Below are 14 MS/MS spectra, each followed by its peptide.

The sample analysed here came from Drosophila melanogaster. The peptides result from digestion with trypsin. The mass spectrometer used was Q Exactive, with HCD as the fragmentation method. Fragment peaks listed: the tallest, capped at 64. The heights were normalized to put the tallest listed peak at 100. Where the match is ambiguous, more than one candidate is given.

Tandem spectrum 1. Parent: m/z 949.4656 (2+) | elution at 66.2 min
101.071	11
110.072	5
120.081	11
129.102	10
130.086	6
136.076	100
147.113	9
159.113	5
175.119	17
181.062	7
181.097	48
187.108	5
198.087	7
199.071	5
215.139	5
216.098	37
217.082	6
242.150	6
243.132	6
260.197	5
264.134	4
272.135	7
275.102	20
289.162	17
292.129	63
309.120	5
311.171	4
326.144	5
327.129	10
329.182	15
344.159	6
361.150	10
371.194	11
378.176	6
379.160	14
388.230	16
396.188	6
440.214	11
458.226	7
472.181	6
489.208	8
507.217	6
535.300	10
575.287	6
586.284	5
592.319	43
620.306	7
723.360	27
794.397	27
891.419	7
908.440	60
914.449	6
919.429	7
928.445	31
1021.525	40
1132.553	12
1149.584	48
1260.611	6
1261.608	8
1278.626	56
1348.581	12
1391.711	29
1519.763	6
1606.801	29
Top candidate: YQSQLEQLNAMGFVNR, 99%
Identified fragments:
- imm Q, 101.071
- imm F, 120.081
- imm Y, 136.076
- y1+, 175.119
- int QS-H2O, 198.087
- int LE-CO, 215.139
- int QS, 216.098
- int QL, 242.150
- int LE, 243.132
- a2+, 264.134
- y2-NH3+, 272.135
- b2-NH3+, 275.102
- y2+, 289.162
- b2+, 292.129
- int SQL-H2O, 311.171
- int QSQ-H2O, 326.144
- int SQL, 329.182
- int QSQ, 344.159
- b3-H2O+, 361.150
- int QLE, 371.194
- b3+, 379.160
- y3+, 388.230
- int SQLE, 458.226
- b4-H2O+, 489.208
- b4+, 507.217
- y4+, 535.300
- y5+, 592.319
- b5+, 620.306
- y6+, 723.360
- y7+, 794.397
- y8-NH3+, 891.419
- y8+, 908.440
- y9+, 1021.525
- y10-NH3+, 1132.553
- y10+, 1149.584
- y11-H2O+, 1260.611
- y11-NH3+, 1261.608
- y11+, 1278.626
- y12+, 1391.711
- y13+, 1519.763
- y14+, 1606.801

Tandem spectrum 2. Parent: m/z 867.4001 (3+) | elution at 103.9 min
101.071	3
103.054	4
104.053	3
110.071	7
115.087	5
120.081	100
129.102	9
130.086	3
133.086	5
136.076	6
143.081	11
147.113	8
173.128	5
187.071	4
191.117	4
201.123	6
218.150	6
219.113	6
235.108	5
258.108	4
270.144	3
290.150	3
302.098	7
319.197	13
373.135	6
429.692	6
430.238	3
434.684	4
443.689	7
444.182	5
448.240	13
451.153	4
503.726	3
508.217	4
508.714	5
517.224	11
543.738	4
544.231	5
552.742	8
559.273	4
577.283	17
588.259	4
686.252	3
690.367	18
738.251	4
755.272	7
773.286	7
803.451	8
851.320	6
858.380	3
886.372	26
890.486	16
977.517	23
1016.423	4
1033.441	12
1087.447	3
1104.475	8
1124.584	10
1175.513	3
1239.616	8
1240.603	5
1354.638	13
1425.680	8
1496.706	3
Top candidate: QSHDMSSLFAAADDFSSLLEETAK, 99%
Identified fragments:
- a1+, 101.071
- imm M, 104.053
- imm H, 110.071
- int AA-CO, 115.087
- imm F, 120.081
- y1-H2O+, 129.102
- y1-NH3+, 130.086
- int AA, 143.081
- y1+, 147.113
- int AD, 187.071
- int FA-CO, 191.117
- y2-NH3+, 201.123
- y2+, 218.150
- int FA, 219.113
- int FS, 235.108
- int AAD, 258.108
- int FAA, 290.150
- int ADD, 302.098
- y3+, 319.197
- int AADD, 373.135
- b8-H2O++, 434.684
- b8++, 443.689
- y4+, 448.240
- b4-NH3+, 451.153
- b9-H2O++, 508.217
- b9-NH3++, 508.714
- b9++, 517.224
- b10-H2O++, 543.738
- b10-NH3++, 544.231
- b10++, 552.742
- y5-H2O+, 559.273
- y5+, 577.283
- b11++, 588.259
- b6+, 686.252
- y6+, 690.367
- b7-H2O+, 755.272
- b7+, 773.286
- y7+, 803.451
- a8+, 858.380
- b8+, 886.372
- y8+, 890.486
- y9+, 977.517
- b9-NH3+, 1016.423
- b9+, 1033.441
- b10-NH3+, 1087.447
- b10+, 1104.475
- y10+, 1124.584
- b11+, 1175.513
- y11+, 1239.616
- y12+, 1354.638
- y13+, 1425.680
- y14+, 1496.706

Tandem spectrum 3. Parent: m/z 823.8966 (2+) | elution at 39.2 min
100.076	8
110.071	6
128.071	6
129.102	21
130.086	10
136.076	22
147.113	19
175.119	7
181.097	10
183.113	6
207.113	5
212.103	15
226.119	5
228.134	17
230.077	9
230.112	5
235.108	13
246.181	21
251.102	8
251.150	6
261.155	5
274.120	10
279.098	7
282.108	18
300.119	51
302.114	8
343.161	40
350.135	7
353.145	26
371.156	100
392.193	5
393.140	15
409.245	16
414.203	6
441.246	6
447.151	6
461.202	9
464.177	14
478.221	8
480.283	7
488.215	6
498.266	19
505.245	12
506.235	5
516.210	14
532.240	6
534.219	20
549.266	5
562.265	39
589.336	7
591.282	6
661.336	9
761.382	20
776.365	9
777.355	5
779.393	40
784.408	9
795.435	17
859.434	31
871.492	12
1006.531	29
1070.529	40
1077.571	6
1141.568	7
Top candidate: LNDYAPNPTVGPM(+15.99)NK, 99%
Identified fragments:
- y1-H2O+, 129.102
- y1-NH3+, 130.086
- imm Y, 136.076
- y1+, 147.113
- b2+, 228.134
- y2+, 261.155
- b3+, 343.161
- int DYA, 350.135
- int NDY, 393.140
- y4-CH4SO+, 441.246
- int NDYA, 464.177
- b4-H2O+, 488.215
- y5-CH4SO+, 498.266
- y4+, 505.245
- y5+, 562.265
- y6+, 661.336
- y8-CH4SO+, 795.435
- y8+, 859.434
- y10-CH4SO+, 1006.531
- y10+, 1070.529
- y11-CH4SO+, 1077.571
- y11+, 1141.568

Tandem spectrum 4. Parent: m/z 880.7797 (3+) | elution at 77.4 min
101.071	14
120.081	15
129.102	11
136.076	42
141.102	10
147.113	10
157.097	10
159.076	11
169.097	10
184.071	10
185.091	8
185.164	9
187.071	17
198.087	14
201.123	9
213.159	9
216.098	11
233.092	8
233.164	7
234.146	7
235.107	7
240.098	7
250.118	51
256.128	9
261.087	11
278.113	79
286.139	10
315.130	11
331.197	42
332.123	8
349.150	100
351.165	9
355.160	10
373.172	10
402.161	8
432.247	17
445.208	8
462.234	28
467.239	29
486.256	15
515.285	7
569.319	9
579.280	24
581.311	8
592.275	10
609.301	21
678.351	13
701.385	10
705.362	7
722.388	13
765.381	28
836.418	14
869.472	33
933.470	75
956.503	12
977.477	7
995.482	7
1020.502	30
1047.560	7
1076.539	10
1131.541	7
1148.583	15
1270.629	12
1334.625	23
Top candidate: NYALFIGDTVLVGEQSPASVM(+15.99)TPSK, 99%
Identified fragments:
- imm Q, 101.071
- imm F, 120.081
- y1-H2O+, 129.102
- imm Y, 136.076
- int PA-CO, 141.102
- y1+, 147.113
- y3-H2O++, 157.097
- int AS, 159.076
- int PA, 169.097
- int SP, 185.091
- int VL-CO, 185.164
- int GE, 187.071
- int QS-H2O, 198.087
- int TV, 201.123
- int VL, 213.159
- int QS, 216.098
- y2+, 234.146
- int YA, 235.107
- a2+, 250.118
- int SPA, 256.128
- b2-NH3+, 261.087
- b2+, 278.113
- int IGD, 286.139
- int GEQ, 315.130
- y3+, 331.197
- b3-NH3+, 332.123
- b3+, 349.150
- int GDTV, 373.172
- int GEQS, 402.161
- y4+, 432.247
- b4-NH3+, 445.208
- b4+, 462.234
- y9++, 467.239
- y5-CH4SO+, 515.285
- y5+, 579.280
- a5+, 581.311
- b5-NH3+, 592.275
- b5+, 609.301
- y6+, 678.351
- y7-CH4SO+, 701.385
- b6-NH3+, 705.362
- b6+, 722.388
- y7+, 765.381
- y8+, 836.418
- y9-CH4SO+, 869.472
- y9+, 933.470
- y10-CH4SO+, 956.503
- b9-H2O+, 977.477
- b9+, 995.482
- y10+, 1020.502
- b10-H2O+, 1076.539
- y11-NH3+, 1131.541
- y13-CH4SO+, 1270.629
- y13+, 1334.625

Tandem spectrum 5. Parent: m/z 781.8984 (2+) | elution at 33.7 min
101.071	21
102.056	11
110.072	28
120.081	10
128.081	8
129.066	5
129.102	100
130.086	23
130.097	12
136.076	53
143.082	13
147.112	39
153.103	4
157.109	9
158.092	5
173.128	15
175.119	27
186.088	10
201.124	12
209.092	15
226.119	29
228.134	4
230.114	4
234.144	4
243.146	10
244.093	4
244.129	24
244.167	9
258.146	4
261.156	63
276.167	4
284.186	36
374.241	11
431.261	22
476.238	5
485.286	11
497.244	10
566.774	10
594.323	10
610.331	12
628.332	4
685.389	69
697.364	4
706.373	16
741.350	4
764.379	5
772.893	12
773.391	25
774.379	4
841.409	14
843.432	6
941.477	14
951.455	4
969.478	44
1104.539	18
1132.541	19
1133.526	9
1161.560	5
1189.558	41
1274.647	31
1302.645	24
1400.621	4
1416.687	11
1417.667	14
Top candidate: RPNEISGSQYGLNK, 99%
Identified fragments:
- imm Q, 101.071
- imm E, 102.056
- y1-H2O+, 129.102
- y1-NH3+, 130.086
- imm Y, 136.076
- y1+, 147.112
- int IS-CO, 173.128
- int IS, 201.124
- int LN, 228.134
- y2-H2O+, 243.146
- int NE, 244.093
- y2-NH3+, 244.129
- int ISG, 258.146
- y2+, 261.156
- y3+, 374.241
- y4+, 431.261
- b9-H2O++, 476.238
- b4+, 497.244
- b10++, 566.774
- y5+, 594.323
- b5+, 610.331
- b6+, 697.364
- precursor-H2O++, 772.893
- precursor-NH3++, 773.391
- b8+, 841.409
- a9+, 941.477
- b9-H2O+, 951.455
- b9+, 969.478
- a10+, 1104.539
- b10+, 1132.541
- a11+, 1161.560
- b11+, 1189.558
- a12+, 1274.647
- b12+, 1302.645
- b13+, 1416.687

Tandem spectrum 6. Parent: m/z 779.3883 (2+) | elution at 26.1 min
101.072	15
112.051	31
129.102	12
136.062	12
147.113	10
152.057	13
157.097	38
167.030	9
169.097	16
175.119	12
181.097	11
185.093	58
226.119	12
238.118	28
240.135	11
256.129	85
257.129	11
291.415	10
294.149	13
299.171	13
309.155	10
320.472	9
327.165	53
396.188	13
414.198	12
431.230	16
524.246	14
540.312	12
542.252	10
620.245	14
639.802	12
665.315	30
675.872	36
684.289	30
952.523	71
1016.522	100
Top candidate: SPAASQPQLQQQM(+15.99)K, 99%
Identified fragments:
- imm Q, 101.072
- y1-H2O+, 129.102
- y1+, 147.113
- a2+, 157.097
- int PA, 169.097
- b2+, 185.093
- int QP, 226.119
- b3-H2O+, 238.118
- int PAA, 240.135
- b3+, 256.129
- y2+, 294.149
- a4+, 299.171
- b4-H2O+, 309.155
- b4+, 327.165
- b5-H2O+, 396.188
- b5+, 414.198
- b6-H2O+, 524.246
- b6+, 542.252
- y8-CH4SO+, 952.523
- y8+, 1016.522

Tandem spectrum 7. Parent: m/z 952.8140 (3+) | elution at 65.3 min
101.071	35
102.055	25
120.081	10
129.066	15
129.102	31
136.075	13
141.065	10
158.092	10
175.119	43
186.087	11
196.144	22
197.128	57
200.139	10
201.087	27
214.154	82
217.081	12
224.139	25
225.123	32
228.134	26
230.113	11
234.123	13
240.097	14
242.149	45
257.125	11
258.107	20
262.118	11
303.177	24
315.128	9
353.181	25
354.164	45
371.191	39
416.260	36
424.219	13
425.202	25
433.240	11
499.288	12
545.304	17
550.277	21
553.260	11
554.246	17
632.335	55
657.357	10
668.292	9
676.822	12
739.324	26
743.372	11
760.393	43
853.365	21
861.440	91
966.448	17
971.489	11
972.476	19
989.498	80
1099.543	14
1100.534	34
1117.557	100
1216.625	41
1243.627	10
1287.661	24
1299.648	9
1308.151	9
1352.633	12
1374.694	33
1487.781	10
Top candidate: QLEAENADLKQELSAVQQTQSELQR, 99%
Identified fragments:
- a1+, 101.071
- imm E, 102.055
- y1-NH3+, 158.092
- y1+, 175.119
- int NA, 186.087
- int VQ-CO, 200.139
- int EA, 201.087
- a2+, 214.154
- int SE, 217.081
- b2-H2O+, 224.139
- b2-NH3+, 225.123
- int VQ, 228.134
- int QT, 230.113
- int QE-H2O, 240.097
- b2+, 242.149
- int QQ, 257.125
- int QE, 258.107
- y2+, 303.177
- int AEN, 315.128
- b3-H2O+, 353.181
- b3-NH3+, 354.164
- b3+, 371.191
- y3+, 416.260
- b4-H2O+, 424.219
- b4-NH3+, 425.202
- int LKQE, 499.288
- y4+, 545.304
- y9-H2O++, 550.277
- b5-H2O+, 553.260
- b5-NH3+, 554.246
- y5+, 632.335
- b6-NH3+, 668.292
- b12-NH3++, 676.822
- b7-NH3+, 739.324
- y6-NH3+, 743.372
- y6+, 760.393
- b8-H2O+, 853.365
- y7+, 861.440
- b9-H2O+, 966.448
- y8-H2O+, 971.489
- y8-NH3+, 972.476
- y8+, 989.498
- y9-H2O+, 1099.543
- y9-NH3+, 1100.534
- y9+, 1117.557
- y10+, 1216.625
- y22++, 1243.627
- y11+, 1287.661
- y23++, 1308.151
- b12-NH3+, 1352.633
- y12+, 1374.694
- y13+, 1487.781

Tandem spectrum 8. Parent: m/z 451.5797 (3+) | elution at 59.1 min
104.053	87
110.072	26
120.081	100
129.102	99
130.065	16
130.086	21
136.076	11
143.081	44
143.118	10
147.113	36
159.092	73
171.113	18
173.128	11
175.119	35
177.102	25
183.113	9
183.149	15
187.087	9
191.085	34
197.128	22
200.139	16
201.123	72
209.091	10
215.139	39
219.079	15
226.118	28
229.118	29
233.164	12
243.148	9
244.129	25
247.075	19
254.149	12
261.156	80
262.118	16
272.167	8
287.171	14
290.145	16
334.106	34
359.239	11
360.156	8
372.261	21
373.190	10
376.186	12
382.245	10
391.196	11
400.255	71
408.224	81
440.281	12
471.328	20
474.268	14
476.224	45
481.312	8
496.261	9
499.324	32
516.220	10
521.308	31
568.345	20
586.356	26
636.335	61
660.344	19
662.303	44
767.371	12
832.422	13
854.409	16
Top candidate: KASLVSMDIFNK, 99%
Identified fragments:
- imm M, 104.053
- imm F, 120.081
- y1-H2O+, 129.102
- y1-NH3+, 130.086
- y1+, 147.113
- int SL-CO, 173.128
- b2-NH3+, 183.113
- int SM-CO, 191.085
- b2+, 200.139
- int SL, 201.123
- int SM, 219.079
- int DI, 229.118
- y2-NH3+, 244.129
- int MD, 247.075
- y2+, 261.156
- int FN, 262.118
- b3+, 287.171
- int SMD, 334.106
- int MDI, 360.156
- a4+, 372.261
- int DIF, 376.186
- b4-H2O+, 382.245
- y3-NH3+, 391.196
- b4+, 400.255
- y3+, 408.224
- a5+, 471.328
- b5-H2O+, 481.312
- b5+, 499.324
- y4+, 521.308
- b6-H2O+, 568.345
- b6+, 586.356
- y5+, 636.335
- y6+, 767.371
- b8+, 832.422
- y7+, 854.409

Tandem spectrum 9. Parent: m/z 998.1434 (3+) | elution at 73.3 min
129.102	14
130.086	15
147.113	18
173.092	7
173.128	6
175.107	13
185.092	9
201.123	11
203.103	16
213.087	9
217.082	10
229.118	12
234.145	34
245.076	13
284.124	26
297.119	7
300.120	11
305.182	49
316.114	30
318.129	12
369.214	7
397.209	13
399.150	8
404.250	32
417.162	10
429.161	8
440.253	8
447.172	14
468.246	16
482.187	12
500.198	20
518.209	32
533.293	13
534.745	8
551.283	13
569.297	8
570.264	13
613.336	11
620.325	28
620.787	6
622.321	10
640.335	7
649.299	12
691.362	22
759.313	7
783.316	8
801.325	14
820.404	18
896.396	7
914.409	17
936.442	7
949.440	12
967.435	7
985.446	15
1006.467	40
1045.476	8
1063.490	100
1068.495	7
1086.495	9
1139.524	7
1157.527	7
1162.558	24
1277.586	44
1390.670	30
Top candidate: TTDEAPDALATATGSSIIDVGGEEASEVASK, 99%
Identified fragments:
- y1-H2O+, 129.102
- y1-NH3+, 130.086
- y1+, 147.113
- int AT, 173.092
- int SI-CO, 173.128
- a2+, 175.107
- b2-H2O+, 185.092
- int SI, 201.123
- b2+, 203.103
- int PD, 213.087
- int TD, 217.082
- int ID, 229.118
- y2+, 234.145
- int DE, 245.076
- int APD, 284.124
- b3-H2O+, 300.120
- y3+, 305.182
- int DEA, 316.114
- b3+, 318.129
- int PDAL, 397.209
- y4+, 404.250
- int TDEA, 417.162
- b4-H2O+, 429.161
- b4+, 447.172
- int PDALA, 468.246
- b5-H2O+, 500.198
- b5+, 518.209
- y5+, 533.293
- y6+, 620.325
- y7+, 691.362
- b8-H2O+, 783.316
- b8+, 801.325
- y8+, 820.404
- b9-H2O+, 896.396
- b9+, 914.409
- y9+, 949.440
- b10-H2O+, 967.435
- b10+, 985.446
- y10+, 1006.467
- y11-H2O+, 1045.476
- y11+, 1063.490
- b11+, 1086.495
- b12-H2O+, 1139.524
- b12+, 1157.527
- y12+, 1162.558
- y13+, 1277.586
- y14+, 1390.670

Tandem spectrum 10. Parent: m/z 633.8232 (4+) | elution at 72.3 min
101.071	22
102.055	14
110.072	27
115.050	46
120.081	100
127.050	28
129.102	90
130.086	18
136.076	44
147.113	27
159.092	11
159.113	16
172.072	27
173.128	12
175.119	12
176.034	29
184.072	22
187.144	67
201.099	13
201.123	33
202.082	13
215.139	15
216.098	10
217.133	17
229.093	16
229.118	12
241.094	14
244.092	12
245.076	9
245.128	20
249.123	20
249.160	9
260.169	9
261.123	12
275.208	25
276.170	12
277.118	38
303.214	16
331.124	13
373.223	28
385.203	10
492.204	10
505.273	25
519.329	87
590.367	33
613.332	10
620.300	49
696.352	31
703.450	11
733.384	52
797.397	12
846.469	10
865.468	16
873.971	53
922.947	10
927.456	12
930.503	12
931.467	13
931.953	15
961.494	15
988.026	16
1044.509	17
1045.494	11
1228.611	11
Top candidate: GGGGGGSQDLPMRPVDFSNLAPFKK, 90%
Identified fragments:
- imm Q, 101.071
- b2+, 115.050
- imm F, 120.081
- y1-H2O+, 129.102
- y1-NH3+, 130.086
- y1+, 147.113
- b3+, 172.072
- int GGS-H2O, 184.072
- a4+, 201.099
- int GGS, 202.082
- b4+, 229.093
- y4++, 260.169
- y2+, 275.208
- int SQD, 331.124
- int PFK, 373.223
- int PMR, 385.203
- y4+, 519.329
- y5+, 590.367
- int PMRPVD, 696.352
- y6+, 703.450
- y15++, 873.971
- y17++, 988.026

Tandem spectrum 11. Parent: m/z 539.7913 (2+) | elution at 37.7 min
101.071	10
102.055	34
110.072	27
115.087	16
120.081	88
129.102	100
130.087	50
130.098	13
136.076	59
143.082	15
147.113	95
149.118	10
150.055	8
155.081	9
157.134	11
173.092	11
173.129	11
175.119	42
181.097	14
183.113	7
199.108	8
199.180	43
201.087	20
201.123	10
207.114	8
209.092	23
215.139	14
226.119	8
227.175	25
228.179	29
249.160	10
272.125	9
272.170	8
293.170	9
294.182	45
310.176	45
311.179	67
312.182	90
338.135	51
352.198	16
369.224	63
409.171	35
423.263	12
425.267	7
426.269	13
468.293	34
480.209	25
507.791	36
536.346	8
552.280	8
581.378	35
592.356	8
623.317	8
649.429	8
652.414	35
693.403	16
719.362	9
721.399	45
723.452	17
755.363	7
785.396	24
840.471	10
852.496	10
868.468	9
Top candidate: AAM(+15.99)RPIEFK, 90%
Identified fragments:
- imm E, 102.055
- a2+, 115.087
- imm F, 120.081
- y1-H2O+, 129.102
- y1-NH3+, 130.087
- b2+, 143.082
- y1+, 147.113
- b3-CH4SO+, 226.119
- y2+, 294.182
- precursor-CH4SO++, 507.791
- b6-CH4SO+, 592.356
- b7-CH4SO+, 721.399
- b7+, 785.396
- b8-CH4SO+, 868.468

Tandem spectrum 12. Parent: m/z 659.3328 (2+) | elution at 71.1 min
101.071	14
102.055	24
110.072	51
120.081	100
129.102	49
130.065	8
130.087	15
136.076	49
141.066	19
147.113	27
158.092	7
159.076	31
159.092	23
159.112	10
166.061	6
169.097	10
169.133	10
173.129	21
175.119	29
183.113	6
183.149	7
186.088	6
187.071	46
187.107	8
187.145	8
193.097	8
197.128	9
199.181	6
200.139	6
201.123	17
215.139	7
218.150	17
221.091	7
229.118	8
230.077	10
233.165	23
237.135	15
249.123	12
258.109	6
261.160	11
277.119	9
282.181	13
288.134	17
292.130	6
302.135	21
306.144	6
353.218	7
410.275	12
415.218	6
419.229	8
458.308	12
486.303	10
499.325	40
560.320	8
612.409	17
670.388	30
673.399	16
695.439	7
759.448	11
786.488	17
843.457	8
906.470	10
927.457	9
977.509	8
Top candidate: GEADWM(+15.99)LPALAK, 90%
Identified fragments:
- imm E, 102.055
- y1-H2O+, 129.102
- y1-NH3+, 130.087
- y1+, 147.113
- a2+, 159.076
- imm W, 159.092
- b2+, 187.071
- y2-H2O+, 200.139
- y2-NH3+, 201.123
- y2+, 218.150
- b3+, 258.109
- int LPA, 282.181
- int PALA, 353.218
- y5+, 499.325
- y6+, 612.409
- y7+, 759.448

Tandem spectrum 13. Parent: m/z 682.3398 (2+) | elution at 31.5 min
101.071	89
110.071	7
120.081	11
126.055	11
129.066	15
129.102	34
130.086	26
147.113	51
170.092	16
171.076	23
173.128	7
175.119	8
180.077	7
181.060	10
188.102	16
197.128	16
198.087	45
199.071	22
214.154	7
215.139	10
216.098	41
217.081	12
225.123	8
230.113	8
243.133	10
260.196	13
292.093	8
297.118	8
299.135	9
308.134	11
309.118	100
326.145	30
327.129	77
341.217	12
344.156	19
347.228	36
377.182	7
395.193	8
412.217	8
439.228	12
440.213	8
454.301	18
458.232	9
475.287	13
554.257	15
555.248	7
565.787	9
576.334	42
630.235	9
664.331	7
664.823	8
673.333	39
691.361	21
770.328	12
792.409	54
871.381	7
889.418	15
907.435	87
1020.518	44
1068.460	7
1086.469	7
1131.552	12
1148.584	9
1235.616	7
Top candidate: QSQLDTDTQSIK, 99%
Identified fragments:
- a1+, 101.071
- y1-H2O+, 129.102
- y1-NH3+, 130.086
- y1+, 147.113
- a2+, 188.102
- b2-H2O+, 198.087
- b2-NH3+, 199.071
- b2+, 216.098
- int DT, 217.081
- int TQ, 230.113
- y2+, 260.196
- b3-H2O+, 326.145
- b3-NH3+, 327.129
- b3+, 344.156
- y3+, 347.228
- b4-H2O+, 439.228
- b4-NH3+, 440.213
- y4+, 475.287
- b5-H2O+, 554.257
- y10-H2O++, 565.787
- y5+, 576.334
- precursor-H2O++, 673.333
- y6+, 691.361
- b7-H2O+, 770.328
- y7+, 792.409
- b8-H2O+, 871.381
- y8-H2O+, 889.418
- y8+, 907.435
- y9+, 1020.518
- b10-H2O+, 1086.469
- y10-NH3+, 1131.552
- y10+, 1148.584
- y11+, 1235.616

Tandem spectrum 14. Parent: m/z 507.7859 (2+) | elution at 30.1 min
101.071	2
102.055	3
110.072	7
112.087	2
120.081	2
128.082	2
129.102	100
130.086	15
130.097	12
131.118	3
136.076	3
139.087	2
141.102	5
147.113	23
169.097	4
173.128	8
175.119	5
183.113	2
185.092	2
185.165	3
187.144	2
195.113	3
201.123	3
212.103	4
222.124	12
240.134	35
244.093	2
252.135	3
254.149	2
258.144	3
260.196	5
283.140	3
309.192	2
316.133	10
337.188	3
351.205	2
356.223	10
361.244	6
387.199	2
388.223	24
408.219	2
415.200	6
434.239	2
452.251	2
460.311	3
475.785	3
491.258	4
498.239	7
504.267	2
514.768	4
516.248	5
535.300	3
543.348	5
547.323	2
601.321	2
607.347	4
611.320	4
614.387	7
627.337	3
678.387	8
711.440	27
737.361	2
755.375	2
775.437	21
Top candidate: (-17.03)-QKPAM(+15.99)VTIK, 99%
Identified fragments:
- imm Q, 101.071
- y1-H2O+, 129.102
- y1-NH3+, 130.086
- y1+, 147.113
- b2-H2O+, 222.124
- b2+, 240.134
- y2+, 260.196
- a3+, 309.192
- int PAM(+15.99), 316.133
- b3+, 337.188
- y7-CH4SO++, 356.223
- y3+, 361.244
- y7++, 388.223
- b4+, 408.219
- int PAM(+15.99)V, 415.200
- y4+, 460.311
- precursor-CH4SO++, 475.785
- b5-CH4SO+, 491.258
- int PAM(+15.99)VT, 516.248
- y5-CH4SO+, 543.348
- y5+, 607.347
- y6-CH4SO+, 614.387
- y6+, 678.387
- y7-CH4SO+, 711.440
- b7-H2O+, 737.361
- b7+, 755.375
- y7+, 775.437